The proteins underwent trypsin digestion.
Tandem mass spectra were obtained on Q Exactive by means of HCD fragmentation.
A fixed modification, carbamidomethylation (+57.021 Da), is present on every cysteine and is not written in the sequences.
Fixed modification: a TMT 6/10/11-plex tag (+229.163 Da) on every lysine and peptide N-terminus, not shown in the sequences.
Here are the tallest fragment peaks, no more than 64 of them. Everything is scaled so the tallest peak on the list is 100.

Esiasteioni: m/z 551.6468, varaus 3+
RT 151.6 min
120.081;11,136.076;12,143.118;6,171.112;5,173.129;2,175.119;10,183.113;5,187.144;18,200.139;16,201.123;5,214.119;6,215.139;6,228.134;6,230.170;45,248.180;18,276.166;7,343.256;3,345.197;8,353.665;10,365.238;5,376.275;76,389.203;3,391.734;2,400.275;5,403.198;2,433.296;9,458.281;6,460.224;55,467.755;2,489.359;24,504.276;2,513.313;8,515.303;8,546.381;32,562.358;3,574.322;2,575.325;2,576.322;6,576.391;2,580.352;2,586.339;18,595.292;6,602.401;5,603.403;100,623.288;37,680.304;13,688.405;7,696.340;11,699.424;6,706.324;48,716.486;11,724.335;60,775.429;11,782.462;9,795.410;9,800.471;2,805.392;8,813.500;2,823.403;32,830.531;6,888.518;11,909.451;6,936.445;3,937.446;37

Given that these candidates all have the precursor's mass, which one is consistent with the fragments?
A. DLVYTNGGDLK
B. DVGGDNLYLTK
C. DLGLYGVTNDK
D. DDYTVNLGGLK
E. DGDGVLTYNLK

Final answer: D, DDYTVNLGGLK.

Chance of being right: 0.99
Fragment annotation:
136.076 Y immonium
143.118 internal LG-CO
171.112 internal LG
173.129 internal TV-CO
183.113 internal TV-H2O
200.139 internal NL-CO
201.123 internal TV
214.119 internal VN
228.134 internal NL
230.170 cleaved tag
345.197 b1
376.275 y1
460.224 b2
489.359 y2
546.381 y3
595.292 a3
603.403 y4
623.288 b3
696.340 a4
706.324 b4-H2O
716.486 y5
724.335 b4
795.410 a5
805.392 b5-H2O
813.500 y6-NH3
823.403 b5
830.531 y6
909.451 a6
937.446 b6